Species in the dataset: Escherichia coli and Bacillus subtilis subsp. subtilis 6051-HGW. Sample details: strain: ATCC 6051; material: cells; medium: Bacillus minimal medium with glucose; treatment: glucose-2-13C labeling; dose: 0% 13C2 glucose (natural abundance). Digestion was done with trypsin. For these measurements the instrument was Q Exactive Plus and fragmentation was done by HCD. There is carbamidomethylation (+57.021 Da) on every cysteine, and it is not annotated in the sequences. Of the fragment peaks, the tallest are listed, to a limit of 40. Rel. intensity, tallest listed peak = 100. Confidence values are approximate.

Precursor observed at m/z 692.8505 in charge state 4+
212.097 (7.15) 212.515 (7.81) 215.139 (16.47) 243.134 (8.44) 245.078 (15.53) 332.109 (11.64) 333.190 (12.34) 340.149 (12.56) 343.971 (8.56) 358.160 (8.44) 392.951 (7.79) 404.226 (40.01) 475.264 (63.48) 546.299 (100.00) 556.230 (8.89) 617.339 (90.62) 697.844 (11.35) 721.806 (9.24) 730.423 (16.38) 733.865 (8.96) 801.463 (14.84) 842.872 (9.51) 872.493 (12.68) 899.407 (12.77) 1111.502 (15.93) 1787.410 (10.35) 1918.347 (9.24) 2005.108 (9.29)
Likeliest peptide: ELDESPDGIHTFLDDIVAALAAAAASR
Confidence: 90%
Mods: none
Calculated mass: 2767.3665 Da
Share of listed intensity explained: 81%
Cleavages seen: 12 of 26
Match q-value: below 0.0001
Marked peaks: a2 215.139, b2 243.134, internal DE 245.078, internal DES 332.109, y3 333.190, b3-H2O 340.149, b3 358.160, y4 404.226, y5 475.264, y6 546.299, b5-H2O 556.230, y7 617.339, y8 730.423, y9 801.463, b15++ 842.872, y10 872.493, b16++ 899.407